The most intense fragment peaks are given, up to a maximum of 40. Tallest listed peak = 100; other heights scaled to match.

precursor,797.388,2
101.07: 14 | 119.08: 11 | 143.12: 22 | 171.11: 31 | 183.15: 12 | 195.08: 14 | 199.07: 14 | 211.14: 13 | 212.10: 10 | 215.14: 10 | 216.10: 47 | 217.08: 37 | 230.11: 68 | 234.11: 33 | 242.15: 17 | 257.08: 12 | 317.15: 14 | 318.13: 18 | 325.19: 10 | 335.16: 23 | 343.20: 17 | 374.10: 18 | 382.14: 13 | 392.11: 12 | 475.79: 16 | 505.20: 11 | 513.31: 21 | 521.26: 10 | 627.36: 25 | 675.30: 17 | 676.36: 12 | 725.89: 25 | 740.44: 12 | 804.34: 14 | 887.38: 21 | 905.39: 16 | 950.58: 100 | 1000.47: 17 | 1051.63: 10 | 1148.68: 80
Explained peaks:
| m/z | ion |
|---|---|
| 216.10 | y2-H2O+ |
| 217.08 | y2-NH3+ |
| 234.11 | y2+ |
| 171.11 | b2+ |
| 335.16 | y3+ |
| 143.12 | a2+ |
| 887.38 | b8-H2O+ |
| 374.10 | int EDM[Oxidation]-H2O |
| 318.13 | y3-NH3+ |
| 1000.47 | b9-H2O+ |
| 343.20 | int TLQ |
| 675.30 | b6+ |
| 905.39 | b8+ |
| 804.34 | b7+ |
| 317.15 | y3-H2O+ |
| 101.07 | Imm-Q |
| 392.11 | int EDM[Oxidation] |
| 505.20 | int EDM[Oxidation]L |
| 325.19 | int TLQ-H2O |
What it could be:
  AVEDM[Oxidation]LETLQITQS (0.90)
Formula: C66H112N16O27S | Calculated mass: 1592.7604 Da | Intensity explained: 44% | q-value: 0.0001 | Protein: ER membrane protein complex subunit 2 (EMC2, Q15006) | Residues whose order the peaks leave open: A1-V2, E3-L6, L9-I11, Q13-S14

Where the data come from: Conditions of this sample: material: SDS-PAGE gel band of immunoprecipitate; treatment: immunoprecipitation with monoclonal antibody; extract: antibody pull-down, in-gel digest. The proteins had been digested by trypsin. Fragmentation used: HCD.